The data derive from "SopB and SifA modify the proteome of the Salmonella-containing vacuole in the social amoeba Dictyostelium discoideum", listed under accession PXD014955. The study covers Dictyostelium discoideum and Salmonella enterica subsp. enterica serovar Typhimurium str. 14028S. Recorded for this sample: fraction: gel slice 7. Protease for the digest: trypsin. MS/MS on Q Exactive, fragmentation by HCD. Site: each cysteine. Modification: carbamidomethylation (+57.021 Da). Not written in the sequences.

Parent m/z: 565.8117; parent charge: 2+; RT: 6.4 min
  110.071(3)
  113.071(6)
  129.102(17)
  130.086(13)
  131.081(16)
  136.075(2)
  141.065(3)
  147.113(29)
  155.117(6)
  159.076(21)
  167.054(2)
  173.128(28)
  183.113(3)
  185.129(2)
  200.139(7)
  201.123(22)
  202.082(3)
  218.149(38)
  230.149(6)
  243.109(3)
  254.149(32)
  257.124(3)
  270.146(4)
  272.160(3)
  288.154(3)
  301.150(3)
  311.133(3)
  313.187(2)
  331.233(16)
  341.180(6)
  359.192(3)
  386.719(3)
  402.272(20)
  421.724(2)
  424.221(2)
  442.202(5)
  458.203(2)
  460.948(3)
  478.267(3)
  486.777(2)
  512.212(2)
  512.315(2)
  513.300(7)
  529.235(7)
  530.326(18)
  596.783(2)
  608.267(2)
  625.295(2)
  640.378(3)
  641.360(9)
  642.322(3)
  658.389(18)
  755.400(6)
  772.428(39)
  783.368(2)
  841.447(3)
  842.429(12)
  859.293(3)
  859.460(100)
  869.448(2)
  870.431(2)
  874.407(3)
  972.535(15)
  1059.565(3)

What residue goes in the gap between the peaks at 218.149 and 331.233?
The two peaks differ by 113.084; this matches leucine or isoleucine (L/I), residue mass 113.084.

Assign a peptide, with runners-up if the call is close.
ASLSNQQALAK (confident, 99%)

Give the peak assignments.
129.102: y1-H2O, 130.086: y1-NH3, 131.081: a2, 141.065: b2-H2O, 147.113: y1, 159.076: b2, 185.129: internal AL, 200.139: y2-H2O, 201.123: y2-NH3, 202.082: internal SN, 218.149: y2, 243.109: internal NQ, 254.149: b3-H2O, 257.124: internal QQ, 270.146: internal SLS-H2O, 272.160: b3, 288.154: internal SLS, 313.187: internal QAL, 331.233: y3, 341.180: b4-H2O, 359.192: b4, 386.719: y7^2+, 402.272: y4, 421.724: y8-NH3^2+, 442.202: internal NQQA, 478.267: y9-NH3^2+, 486.777: y9^2+, 513.300: y5-NH3, 530.326: y5, 641.360: y6-NH3, 658.389: y6, 755.400: y7-NH3, 772.428: y7, 783.368: b8-NH3, 841.447: y8-H2O, 842.429: y8-NH3, 859.460: y8, 972.535: y9

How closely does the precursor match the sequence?
From the calculated m/z, 565.8118, an error of -0.3 ppm follows.